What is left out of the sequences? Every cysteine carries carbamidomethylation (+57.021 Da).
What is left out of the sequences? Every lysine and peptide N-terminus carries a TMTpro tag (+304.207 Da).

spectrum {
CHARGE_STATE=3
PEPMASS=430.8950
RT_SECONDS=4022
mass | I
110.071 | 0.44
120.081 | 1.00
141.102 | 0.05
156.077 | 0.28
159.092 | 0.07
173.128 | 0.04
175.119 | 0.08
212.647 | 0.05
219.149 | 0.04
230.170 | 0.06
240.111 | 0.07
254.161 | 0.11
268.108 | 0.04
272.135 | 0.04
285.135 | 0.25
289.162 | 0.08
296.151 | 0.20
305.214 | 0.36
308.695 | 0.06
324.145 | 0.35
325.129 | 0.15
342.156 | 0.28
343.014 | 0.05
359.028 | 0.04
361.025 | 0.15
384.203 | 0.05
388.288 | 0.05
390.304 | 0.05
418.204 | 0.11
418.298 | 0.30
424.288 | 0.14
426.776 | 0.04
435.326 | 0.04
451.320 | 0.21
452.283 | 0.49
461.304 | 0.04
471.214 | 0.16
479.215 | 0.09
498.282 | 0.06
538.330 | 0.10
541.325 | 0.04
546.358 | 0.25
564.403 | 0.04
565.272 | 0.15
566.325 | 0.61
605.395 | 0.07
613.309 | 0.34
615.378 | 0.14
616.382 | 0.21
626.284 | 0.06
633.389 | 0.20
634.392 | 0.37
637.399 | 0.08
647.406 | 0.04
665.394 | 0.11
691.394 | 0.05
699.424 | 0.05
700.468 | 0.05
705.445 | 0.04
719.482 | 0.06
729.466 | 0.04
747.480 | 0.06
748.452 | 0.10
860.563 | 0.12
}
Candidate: FNVFHWH
Match probability: 0.99
Formula: C58[13C]7H84N14[15N]2O12
Theoretical neutral mass: 1289.6630 Da
Cleavages seen: 6 of 6
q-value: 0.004
Protein match: Beta-hexosaminidase subunit alpha (Hexa, Q641X3)
Position in protein: 198-204
Organism: Rattus norvegicus
Neutral mass: 1289.663 Da
Cleavage: one end was not made by the enzyme
Order not fixed by the main ion series: none
Ion assignments: Imm-F at 120.081; b2 at 566.325; b1 at 452.283; Imm-H at 110.071; intact tag at 305.214; y2-H2O at 324.145; y2 at 342.156; y1 at 156.077; FHW internal at 471.214; a1 at 424.288; b3 at 665.394; a2 at 538.330; y3 at 479.215; a3 at 637.399; Imm-W at 159.092; y3++ at 240.111; y4 at 626.284; VFH internal at 384.203

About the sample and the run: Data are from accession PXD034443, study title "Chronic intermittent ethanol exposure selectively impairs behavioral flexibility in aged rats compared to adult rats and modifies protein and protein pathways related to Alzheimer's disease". This sample is of Rattus norvegicus origin. Sample conditions: material: hippocampus; time: young adult (8 weeks old at start); tmt mix: ethanol gavage and water gavage rats; fraction: 19. Proteins were cut into peptides with trypsin. The mass spectrometer used for acquisition was Q Exactive HF.